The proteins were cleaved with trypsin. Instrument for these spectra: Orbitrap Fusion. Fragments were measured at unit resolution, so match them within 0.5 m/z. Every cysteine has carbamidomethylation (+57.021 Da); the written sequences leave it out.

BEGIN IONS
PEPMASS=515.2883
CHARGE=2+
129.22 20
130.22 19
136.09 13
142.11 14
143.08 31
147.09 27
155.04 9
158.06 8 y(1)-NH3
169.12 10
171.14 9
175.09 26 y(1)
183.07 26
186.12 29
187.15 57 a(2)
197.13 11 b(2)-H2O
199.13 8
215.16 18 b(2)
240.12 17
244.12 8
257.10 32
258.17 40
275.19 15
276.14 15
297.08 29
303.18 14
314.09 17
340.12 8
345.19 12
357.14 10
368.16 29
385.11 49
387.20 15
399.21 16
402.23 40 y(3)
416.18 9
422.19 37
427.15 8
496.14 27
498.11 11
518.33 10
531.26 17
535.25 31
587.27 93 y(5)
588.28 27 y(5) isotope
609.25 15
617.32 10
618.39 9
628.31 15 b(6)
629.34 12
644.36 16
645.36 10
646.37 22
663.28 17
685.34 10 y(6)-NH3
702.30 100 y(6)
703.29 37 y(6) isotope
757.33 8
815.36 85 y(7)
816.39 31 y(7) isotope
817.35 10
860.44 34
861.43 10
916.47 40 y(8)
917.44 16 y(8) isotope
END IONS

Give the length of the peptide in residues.
Residues: 9.

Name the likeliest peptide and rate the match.
ITIDGQNLR (confidence 99%)

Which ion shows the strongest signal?
The m/z 702.30 peak is y(6), meaning the last 6 residues (DGQNLR), charge 1+.

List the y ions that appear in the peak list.
y1, y3, y5, y6, y7 and y8.